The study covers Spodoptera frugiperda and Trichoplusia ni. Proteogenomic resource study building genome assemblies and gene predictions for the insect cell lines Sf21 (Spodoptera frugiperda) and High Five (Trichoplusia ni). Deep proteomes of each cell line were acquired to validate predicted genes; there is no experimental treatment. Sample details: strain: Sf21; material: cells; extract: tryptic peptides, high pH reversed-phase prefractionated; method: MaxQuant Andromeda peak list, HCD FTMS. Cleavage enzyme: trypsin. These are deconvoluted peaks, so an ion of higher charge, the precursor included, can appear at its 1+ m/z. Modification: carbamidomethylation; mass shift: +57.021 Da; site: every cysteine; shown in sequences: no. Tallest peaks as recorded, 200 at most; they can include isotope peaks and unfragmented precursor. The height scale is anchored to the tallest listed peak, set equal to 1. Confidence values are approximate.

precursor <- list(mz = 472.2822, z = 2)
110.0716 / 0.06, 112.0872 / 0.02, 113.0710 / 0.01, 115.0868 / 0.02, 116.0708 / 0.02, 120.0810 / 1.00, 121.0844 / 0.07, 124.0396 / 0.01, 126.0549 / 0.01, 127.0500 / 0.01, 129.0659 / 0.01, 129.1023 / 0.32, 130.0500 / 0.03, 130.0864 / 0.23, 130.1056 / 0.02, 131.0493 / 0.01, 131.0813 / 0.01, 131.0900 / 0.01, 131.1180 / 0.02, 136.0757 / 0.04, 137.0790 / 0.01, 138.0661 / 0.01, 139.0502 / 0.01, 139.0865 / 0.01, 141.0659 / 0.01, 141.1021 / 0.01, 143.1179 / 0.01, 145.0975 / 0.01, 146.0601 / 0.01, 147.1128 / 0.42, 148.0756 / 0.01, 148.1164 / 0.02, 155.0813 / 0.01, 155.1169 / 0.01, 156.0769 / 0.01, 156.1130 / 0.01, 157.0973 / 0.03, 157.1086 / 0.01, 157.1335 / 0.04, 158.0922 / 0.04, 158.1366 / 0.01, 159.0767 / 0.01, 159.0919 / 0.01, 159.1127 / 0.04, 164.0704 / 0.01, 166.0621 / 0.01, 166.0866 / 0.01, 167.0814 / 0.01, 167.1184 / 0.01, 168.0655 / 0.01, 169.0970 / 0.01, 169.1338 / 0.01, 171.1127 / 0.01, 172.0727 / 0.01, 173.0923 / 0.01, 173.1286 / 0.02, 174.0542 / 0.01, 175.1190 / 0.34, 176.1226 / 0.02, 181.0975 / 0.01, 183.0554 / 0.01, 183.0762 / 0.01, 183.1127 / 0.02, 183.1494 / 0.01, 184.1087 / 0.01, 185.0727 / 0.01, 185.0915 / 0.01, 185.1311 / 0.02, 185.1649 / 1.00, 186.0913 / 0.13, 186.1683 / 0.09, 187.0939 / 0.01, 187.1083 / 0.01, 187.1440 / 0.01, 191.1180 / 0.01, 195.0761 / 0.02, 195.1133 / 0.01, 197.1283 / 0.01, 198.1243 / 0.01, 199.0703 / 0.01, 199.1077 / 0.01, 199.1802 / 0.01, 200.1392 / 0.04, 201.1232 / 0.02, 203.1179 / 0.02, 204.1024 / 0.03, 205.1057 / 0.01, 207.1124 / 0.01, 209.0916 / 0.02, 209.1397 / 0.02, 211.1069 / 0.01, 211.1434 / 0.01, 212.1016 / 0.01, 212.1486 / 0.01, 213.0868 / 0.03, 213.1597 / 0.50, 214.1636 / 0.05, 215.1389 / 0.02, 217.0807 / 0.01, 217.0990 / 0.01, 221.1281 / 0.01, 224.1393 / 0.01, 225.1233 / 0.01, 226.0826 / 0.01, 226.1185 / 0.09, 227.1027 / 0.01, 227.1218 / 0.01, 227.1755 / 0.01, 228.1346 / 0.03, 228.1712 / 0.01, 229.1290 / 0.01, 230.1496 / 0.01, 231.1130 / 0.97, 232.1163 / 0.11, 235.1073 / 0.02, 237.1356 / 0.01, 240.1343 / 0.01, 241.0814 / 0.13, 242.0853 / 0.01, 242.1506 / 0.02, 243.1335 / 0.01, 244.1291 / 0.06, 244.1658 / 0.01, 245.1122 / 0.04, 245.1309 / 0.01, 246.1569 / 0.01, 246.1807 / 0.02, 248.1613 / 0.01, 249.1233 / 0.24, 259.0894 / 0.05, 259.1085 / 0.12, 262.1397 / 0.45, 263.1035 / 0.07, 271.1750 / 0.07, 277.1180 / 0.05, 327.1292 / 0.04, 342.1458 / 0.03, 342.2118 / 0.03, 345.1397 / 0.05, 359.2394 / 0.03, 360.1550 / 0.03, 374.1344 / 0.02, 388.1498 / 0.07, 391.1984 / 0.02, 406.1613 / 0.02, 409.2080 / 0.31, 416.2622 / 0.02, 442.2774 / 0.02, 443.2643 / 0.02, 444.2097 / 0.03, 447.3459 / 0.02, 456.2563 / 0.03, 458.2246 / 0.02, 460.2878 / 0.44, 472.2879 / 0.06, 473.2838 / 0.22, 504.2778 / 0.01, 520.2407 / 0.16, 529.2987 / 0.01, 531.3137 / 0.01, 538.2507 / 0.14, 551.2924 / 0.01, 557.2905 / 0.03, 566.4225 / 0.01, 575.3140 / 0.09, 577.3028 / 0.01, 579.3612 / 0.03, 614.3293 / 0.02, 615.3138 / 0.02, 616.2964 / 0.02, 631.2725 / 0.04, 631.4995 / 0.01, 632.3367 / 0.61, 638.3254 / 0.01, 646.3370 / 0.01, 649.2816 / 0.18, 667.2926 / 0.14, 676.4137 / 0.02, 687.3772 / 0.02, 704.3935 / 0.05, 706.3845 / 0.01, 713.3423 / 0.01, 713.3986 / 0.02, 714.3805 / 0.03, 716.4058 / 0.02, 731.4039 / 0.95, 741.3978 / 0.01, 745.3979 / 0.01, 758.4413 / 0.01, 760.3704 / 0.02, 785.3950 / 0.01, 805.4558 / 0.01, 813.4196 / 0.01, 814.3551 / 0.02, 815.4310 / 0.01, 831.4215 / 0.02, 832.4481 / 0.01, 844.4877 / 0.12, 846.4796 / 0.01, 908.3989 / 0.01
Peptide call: VLVGDTAIR
Probability correct: 99%
Mods: none; Molecular formula: C41H74N12O13; Explained intensity: 37%; Cleavages seen: 7 of 8; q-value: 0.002; Neutral mass: 942.550 Da
Peak identities:
mz,ion
185.16,a(2)
731.40,y(7)
632.34,y(6)
213.16,b(2)
460.29,y(4)
175.12,y(1)
844.49,y(8)
575.31,y(5)
186.17,a(2) isotope
271.18,y(2)-NH3
345.14,internal GDTA
214.16,b(2) isotope
158.09,y(1)-NH3
359.24,y(3)
342.21,y(3)-NH3
714.38,y(7)-NH3
442.28,y(4)-H2O
443.26,y(4)-NH3
615.31,y(6)-NH3
713.40,y(7)-H2O
112.09,immonium R-NH3
614.33,y(6)-H2O
176.12,y(1) isotope
157.11,y(1)-H2O